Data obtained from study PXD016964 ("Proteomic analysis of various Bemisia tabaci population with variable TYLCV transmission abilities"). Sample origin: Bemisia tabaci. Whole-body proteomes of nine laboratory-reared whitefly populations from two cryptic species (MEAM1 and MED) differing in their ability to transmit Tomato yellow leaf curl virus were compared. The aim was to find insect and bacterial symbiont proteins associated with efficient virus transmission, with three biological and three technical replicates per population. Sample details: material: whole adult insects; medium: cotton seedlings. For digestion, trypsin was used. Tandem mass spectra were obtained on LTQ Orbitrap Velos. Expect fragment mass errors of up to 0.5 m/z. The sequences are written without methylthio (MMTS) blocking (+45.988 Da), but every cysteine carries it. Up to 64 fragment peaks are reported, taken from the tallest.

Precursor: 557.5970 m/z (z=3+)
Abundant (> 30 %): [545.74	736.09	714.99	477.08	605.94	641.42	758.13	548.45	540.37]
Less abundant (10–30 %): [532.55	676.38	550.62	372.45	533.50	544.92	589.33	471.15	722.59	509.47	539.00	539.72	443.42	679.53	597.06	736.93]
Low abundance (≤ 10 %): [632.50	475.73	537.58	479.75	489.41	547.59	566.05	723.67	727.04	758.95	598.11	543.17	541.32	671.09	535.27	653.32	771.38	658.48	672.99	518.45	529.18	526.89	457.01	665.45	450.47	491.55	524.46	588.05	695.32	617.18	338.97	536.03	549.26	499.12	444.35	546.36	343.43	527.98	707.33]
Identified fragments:
ion	m/z
y15+++	477.08
y11++	479.75
b9-H2O++	489.41
y12++	548.45
y7+	589.33
y13++	605.94
y14++	641.42
y8+	676.38
y15++	714.99
Possible identities:
1. EIFADHPGQSGGGAAEK (almost certain)
Modifications: none
Monoisotopic mass: 1669.7696 Da
Precursor mass error: -0.3 ppm
Intensity explained: 34%
Bond coverage: 7 of 16
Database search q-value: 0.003
Species: Bemisia tabaci
Measured neutral mass: 1669.769 Da
Order taken from the database: E1-I2, P7-Q9, G11-K17